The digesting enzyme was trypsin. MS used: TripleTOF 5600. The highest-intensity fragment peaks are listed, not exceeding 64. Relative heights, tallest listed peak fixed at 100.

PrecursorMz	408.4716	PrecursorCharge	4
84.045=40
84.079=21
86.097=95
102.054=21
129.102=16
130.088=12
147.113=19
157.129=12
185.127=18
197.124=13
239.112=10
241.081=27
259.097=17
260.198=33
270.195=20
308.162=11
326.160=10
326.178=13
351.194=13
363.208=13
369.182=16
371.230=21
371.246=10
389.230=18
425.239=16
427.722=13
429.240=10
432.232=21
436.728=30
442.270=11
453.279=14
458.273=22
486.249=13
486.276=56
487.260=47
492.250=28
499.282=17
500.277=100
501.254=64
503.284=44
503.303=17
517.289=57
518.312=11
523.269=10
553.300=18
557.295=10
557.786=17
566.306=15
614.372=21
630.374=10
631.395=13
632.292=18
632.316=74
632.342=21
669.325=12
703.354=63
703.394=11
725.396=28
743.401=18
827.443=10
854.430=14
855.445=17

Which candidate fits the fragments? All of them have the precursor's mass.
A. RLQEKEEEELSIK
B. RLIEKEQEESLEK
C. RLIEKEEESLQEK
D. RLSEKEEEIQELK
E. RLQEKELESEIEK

RLSEKEEEIQELK, choice D. Match counts for b and y ions: 4 for A, 3 for B, 5 for C, 12 for D and 4 for E.

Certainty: 99%
What each peak is:
Imm-E-H2O	84.05
Imm-L/I	86.10
Imm-E	102.05
y_1-H2O	129.10
y_1-NH3	130.09
y_1	147.11
y_2	260.20
b_2	270.20
y_3-H2O	371.23
b_7-H2O^2+	427.72
b_7^2+	436.73
a_4	458.27
b_4	486.28
y_12^3+	492.25
y_4-H2O	499.28
y_4-NH3	500.28
b_8^2+	501.25
y_4	517.29
b_9^2+	557.79
b_5	614.37
y_5	630.37
b_6-H2O	725.40
b_6	743.40
b_7-H2O	854.43